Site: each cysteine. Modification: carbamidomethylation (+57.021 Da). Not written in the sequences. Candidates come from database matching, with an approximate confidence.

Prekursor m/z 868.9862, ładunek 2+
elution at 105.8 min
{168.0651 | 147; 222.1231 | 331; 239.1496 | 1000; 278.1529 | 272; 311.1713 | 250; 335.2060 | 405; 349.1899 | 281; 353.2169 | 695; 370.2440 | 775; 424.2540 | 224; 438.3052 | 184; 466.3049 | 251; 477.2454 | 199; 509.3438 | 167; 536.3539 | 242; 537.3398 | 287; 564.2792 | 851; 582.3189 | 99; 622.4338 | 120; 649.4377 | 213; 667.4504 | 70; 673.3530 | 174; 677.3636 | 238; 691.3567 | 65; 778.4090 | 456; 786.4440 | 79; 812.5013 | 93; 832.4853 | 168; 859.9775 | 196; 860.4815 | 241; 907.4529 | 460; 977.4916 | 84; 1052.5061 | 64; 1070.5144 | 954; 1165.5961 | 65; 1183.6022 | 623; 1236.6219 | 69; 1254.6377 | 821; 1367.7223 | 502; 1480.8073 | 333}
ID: QKLLALYETISQAMK
Certainty: firm, 99%
Mods: none
Formula: C78H133N19O23S
Share of listed intensity explained: 80%
Backbone bonds with an ion: 12 of 14
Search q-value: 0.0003
Neutral mass: 1735.958 Da
Stretches of unproven order: Q1-K2, M14-K15
Annotated peaks:
* 239.1496 = b2-H2O
* 1070.5144 = y9
* 564.2792 = y5
* 1254.6377 = y11
* 370.2440 = b3
* 353.2169 = b3-NH3
* 1183.6022 = y10
* 1367.7223 = y12
* 907.4529 = y8
* 778.4090 = y7
* 1480.8073 = y13
* 537.3398 = b5-NH3
* 349.1899 = y3
* 278.1529 = y2
* 466.3049 = b4-NH3
* 536.3539 = b5-H2O
* 860.4815 = precursor-H2O++ 13C
* 677.3636 = y6
* 649.4377 = b6-H2O
* 477.2454 = y4
* 859.9775 = precursor-H2O++
* 812.5013 = b7-H2O
* 667.4504 = b6
* 1236.6219 = y11-H2O
* 1165.5961 = y10-H2O
* 1052.5061 = y9-H2O

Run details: The origin of the sample is Salmo salar. The sample: material: blood plasma. The peptides come from proteins digested with trypsin. What were the spectra measured on? Q Exactive.